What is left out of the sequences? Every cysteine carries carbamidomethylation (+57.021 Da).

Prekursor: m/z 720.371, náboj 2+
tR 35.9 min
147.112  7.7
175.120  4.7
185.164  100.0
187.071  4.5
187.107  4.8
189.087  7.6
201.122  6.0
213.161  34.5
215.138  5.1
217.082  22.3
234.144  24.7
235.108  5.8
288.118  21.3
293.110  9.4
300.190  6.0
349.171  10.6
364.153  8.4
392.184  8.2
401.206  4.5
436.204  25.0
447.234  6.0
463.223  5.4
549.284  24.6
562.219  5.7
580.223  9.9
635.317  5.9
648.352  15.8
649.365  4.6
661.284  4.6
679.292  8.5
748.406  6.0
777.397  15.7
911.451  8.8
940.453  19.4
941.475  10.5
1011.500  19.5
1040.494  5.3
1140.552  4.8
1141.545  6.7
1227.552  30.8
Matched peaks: 147.11 (y1), 185.16 (a2), 187.11 (internal VS), 189.09 (internal SE-CO), 201.12 (internal LS), 213.16 (b2), 217.08 (internal SE), 234.14 (y2), 235.11 (internal AY), 288.12 (internal SEA), 293.11 (internal YE), 300.19 (b3), 349.17 (y3), 392.18 (internal YEV), 436.20 (y4), 549.28 (y5), 648.35 (y6), 777.40 (y7), 940.45 (y8), 1011.50 (y9), 1140.55 (y10), 1227.55 (y11)
Likeliest peptide: LVSEAYEVLSDSK
P(correct): 0.90
Competing matches: nothing close
PTMs: none
Theoretical neutral mass: 1438.7191 Da
Matched intensity: 79%
Bond coverage: 11 of 12
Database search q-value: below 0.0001
Protein: DnaJ homolog subfamily B member 8 (DNAJB8, Q8NHS0)
Species: Homo sapiens
Precursor neutral mass: 1438.727 Da
Order taken from the database: L1-V2

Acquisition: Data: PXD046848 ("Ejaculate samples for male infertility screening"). This one is from Homo sapiens. The proteins were cleaved with trypsin. The experiment used Q Exactive HF as its mass spectrometer.